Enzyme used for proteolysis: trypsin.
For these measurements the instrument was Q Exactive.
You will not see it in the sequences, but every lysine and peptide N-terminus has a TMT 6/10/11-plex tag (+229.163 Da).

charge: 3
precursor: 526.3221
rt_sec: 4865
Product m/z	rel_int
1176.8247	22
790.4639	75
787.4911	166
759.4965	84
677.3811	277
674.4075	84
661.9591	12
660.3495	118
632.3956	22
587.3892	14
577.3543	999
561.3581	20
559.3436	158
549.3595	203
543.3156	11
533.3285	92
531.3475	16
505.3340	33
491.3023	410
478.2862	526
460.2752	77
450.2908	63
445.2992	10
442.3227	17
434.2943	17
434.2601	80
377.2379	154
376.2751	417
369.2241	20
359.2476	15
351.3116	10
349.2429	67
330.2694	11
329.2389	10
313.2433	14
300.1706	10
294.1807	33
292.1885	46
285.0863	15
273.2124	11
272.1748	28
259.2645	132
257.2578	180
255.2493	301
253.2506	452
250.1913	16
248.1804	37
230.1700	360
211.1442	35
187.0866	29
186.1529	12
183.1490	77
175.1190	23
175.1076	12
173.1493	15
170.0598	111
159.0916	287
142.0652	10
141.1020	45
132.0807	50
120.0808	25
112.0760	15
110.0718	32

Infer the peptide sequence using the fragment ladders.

The neutral mass calculated from the precursor m/z 526.3221 and charge 3+ is 1575.944 Da.

y ions read from the C-terminal end; the starting point is water plus a proton (19.018):
y1 376.2751: +357.2573 = K(+229.16)
y2 491.3023: +115.0272 = D
y3 677.3811: +186.0788 = W
y4 790.4639: +113.0828 = L/I
Interval from the last y ion to the full peptide (MH+): 786.49 = a gap (residues unknown)

b series, read from the N-terminus, starting from a proton (1.007):
b1 377.2379: +376.2306 = F with the terminal +229.16
b2 478.2862: +101.0483 = T
b3 577.3543: +99.0681 = V
b4 674.4075: +97.0532 = P
b5 787.4911: +113.0836 = L/I

With a calculated mass of 1575.943 Da, FTVPILWDK is the matched peptide. Caveat: nothing in these steps tells L from I.

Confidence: almost certain, 99%
Matched peaks: 376.2751 -> y_1, 491.3023 -> y_2, 677.3811 -> y_3, 790.4639 -> y_4, 377.2379 -> b_1, 478.2862 -> b_2, 577.3543 -> b_3, 674.4075 -> b_4, 787.4911 -> b_5, 359.2476 -> y_1-NH3, 660.3495 -> y_3-NH3, 460.2752 -> b_2-H2O, 559.3436 -> b_3-H2O, 349.2429 -> a_1, 450.2908 -> a_2, 549.3595 -> a_3, 759.4965 -> a_5, 183.1490 -> int(PI-CO), 211.1442 -> int(PI), 272.1748 -> int(LW-CO), 300.1706 -> int(LW), 120.0808 -> immonium F, 159.0916 -> immonium W, 230.1700 -> cleaved tag